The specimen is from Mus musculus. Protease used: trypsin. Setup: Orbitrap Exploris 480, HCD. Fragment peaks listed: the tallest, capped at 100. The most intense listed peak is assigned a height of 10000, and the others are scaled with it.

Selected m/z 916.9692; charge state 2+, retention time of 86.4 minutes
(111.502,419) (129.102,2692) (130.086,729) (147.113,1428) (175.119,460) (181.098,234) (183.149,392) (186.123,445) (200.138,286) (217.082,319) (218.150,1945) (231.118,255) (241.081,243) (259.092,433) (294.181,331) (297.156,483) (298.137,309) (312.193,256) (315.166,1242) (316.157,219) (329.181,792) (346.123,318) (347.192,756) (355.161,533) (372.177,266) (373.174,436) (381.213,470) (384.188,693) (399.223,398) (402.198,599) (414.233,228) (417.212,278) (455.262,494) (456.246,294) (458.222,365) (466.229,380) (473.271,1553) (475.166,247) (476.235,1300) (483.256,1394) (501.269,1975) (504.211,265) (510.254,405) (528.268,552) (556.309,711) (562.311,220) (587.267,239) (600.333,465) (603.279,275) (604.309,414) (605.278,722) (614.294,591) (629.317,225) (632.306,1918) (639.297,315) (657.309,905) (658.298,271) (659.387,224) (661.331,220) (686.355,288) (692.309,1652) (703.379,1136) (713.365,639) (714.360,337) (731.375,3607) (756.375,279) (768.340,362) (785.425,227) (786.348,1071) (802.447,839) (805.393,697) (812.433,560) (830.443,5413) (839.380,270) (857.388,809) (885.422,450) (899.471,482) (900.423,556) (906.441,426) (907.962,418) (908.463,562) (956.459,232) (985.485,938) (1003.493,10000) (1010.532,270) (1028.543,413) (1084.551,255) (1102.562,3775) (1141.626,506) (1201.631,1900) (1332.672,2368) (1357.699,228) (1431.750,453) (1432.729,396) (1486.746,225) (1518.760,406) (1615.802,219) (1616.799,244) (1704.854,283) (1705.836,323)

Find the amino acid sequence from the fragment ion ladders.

Converting the precursor at m/z 916.9692 (2+) to neutral mass gives 1831.924 Da.

For the y series, read from the C-terminus and start from water plus a proton (19.018):
y1 147.113: +128.095 = K
y2 218.150: +71.037 = A
y3 347.192: +129.042 = E
y4 476.235: +129.043 = E
y5 605.278: +129.043 = E
y6 692.309: +87.031 = S
y7 805.393: +113.084 = L/I
y8 906.441: +101.048 = T
y9 1003.493: +97.052 = P
y10 1102.562: +99.069 = V
y11 1201.631: +99.069 = V
y12 1332.672: +131.041 = M
y13 1431.750: +99.078 = V
Between the last y ion and the whole peptide (MH+): 401.18 = a gap (residues unknown)

The b ions, taken from the N-terminus, build up from a proton (1.007):
b2 186.123: +185.116 = a gap (could be G + K, in either order)
b3 315.166: +129.043 = E
b4 402.198: +87.032 = S
b5 501.269: +99.071 = V
b6 632.306: +131.037 = M
b7 731.375: +99.069 = V
b8 830.443: +99.068 = V
b10 1028.543: +198.100 = a gap (could be P + T, in either order)
b11 1141.626: +113.083 = L/I
b13 1357.699: +216.073 = a gap (could be D + T, or E + S, in either order)
b14 1486.746: +129.047 = E
Spacing between the final b ion and MH+ minus water: 328.17 = a gap (residues unknown)

Together the steps give <gap 185.116>ESVMVVPTLSEEEAK, with each open stretch written as its mass. Any L could be I.

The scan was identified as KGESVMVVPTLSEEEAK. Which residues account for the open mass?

185.116: KG, 185.116 by calculation
Calculated mass 1831.924 Da; observed 1831.924 Da.

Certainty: 0.99
Identified fragments:
  129.102 y(1)-H2O
  130.086 y(1)-NH3
  147.113 y(1)
  186.123 b(2)
  200.138 y(2)-H2O
  217.082 internal-ES
  218.150 y(2)
  231.118 internal-VM
  241.081 internal-EE-H2O
  259.092 internal-EE
  294.181 internal-PTL-H2O
  297.156 b(3)-H2O
  298.137 b(3)-NH3
  312.193 internal-PTL
  315.166 b(3)
  329.181 y(3)-H2O
  346.123 internal-SEE
  347.192 y(3)
  373.174 internal-GESV
  384.188 b(4)-H2O
  399.223 internal-PTLS
  402.198 b(4)
  458.222 y(4)-H2O
  473.271 a(5)
  475.166 internal-SEEE
  476.235 y(4)
  483.256 b(5)-H2O
  501.269 b(5)
  528.268 internal-PTLSE
  562.311 b(11)-H2O++
  587.267 y(5)-H2O
  604.309 a(6)
  605.278 y(5)
  614.294 b(6)-H2O
  632.306 b(6)
  657.309 internal-PTLSEE
  692.309 y(6)
  703.379 a(7)
  713.365 b(7)-H2O
  731.375 b(7)
  802.447 a(8)
  805.393 y(7)
  812.433 b(8)-H2O
  830.443 b(8)
  906.441 y(8)
  907.962 precursor-H2O++
  908.463 precursor-NH3++
  985.485 y(9)-H2O
  1003.493 y(9)
  1010.532 b(10)-H2O
  1028.543 b(10)
  1084.551 y(10)-H2O
  1102.562 y(10)
  1141.626 b(11)
  1201.631 y(11)
  1332.672 y(12)
  1357.699 b(13)
  1431.750 y(13)
  1486.746 b(14)
  1518.760 y(14)